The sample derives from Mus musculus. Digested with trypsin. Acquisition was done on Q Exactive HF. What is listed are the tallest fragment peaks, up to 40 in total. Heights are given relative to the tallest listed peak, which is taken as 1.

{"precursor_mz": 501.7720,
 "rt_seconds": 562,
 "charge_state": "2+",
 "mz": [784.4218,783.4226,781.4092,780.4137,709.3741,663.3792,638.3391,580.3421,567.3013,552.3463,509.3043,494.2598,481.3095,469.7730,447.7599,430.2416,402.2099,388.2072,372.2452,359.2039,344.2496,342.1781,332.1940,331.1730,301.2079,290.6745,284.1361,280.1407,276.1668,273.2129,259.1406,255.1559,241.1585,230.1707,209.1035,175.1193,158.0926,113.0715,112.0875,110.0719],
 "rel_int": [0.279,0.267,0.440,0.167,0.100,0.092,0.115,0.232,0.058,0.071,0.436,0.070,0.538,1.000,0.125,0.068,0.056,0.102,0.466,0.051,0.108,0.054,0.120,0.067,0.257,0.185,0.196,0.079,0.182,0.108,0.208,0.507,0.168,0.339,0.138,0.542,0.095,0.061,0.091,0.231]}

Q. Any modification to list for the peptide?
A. Yes, record a TMT 6/10/11-plex tag on the N-terminus and oxidation on M5.

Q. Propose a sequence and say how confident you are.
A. {"(+229.16)-AAHAM(+15.99)TR": "99%"}

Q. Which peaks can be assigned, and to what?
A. 110.0719 immonium H, 112.0875 immonium R-NH3, 158.0926 y1-NH3, 175.1193 y1, 209.1035 int AH, 230.1707 whole tag, 259.1406 y2-NH3, 273.2129 a1, 276.1668 y2, 280.1407 int AHA, 290.6745 b4 2+, 301.2079 b1, 344.2496 a2, 359.2039 y3-CH4SO, 372.2452 b2, 430.2416 y4-CH4SO, 469.7730 prec-CH4SO 2+, 481.3095 a3, 509.3043 b3, 552.3463 a4, 567.3013 y5-CH4SO, 580.3421 b4, 638.3391 y6-CH4SO, 663.3792 b5-CH4SO

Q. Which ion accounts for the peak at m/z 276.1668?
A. m/z 276.1668 is labelled y2, which refers to the last 2 residues (TR), charge 1+.

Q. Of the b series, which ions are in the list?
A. b1, b2, b3 and b4.

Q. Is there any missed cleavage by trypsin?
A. None.

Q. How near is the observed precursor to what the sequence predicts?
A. Theoretical m/z 501.7712; mass error +1.5 ppm.